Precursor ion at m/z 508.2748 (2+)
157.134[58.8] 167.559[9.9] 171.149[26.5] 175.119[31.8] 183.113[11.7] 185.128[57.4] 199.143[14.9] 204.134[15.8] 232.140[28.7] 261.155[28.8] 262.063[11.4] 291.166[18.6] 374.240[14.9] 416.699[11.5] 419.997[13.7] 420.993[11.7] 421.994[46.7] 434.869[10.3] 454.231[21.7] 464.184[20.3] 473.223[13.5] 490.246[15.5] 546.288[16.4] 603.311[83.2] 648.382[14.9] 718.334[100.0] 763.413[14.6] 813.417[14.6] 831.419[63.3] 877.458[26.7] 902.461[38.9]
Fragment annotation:
* 157.13 = a2
* 185.13 = b2
* 204.13 = y2
* 291.17 = y3
* 546.29 = y6
* 603.31 = y7
* 718.33 = y8
* 813.42 = y9-H2O
* 831.42 = y9
* 902.46 = y10
Candidate peptides: {"IAIDGPSASGK": "99%"}
PTMs: none; Elemental formula: C43H74N12O16; Backbone bonds with an ion: 7 of 10; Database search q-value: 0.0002; From protein: Cytidylate kinase (cmk, O67907); Protein's organism: Aquifex aeolicus; Order not shown by the fragments: P6-A8, G10-K11

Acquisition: This one is from Aquifex aeolicus. Cleavage enzyme: trypsin. How were the spectra acquired? On Q Exactive, using HCD.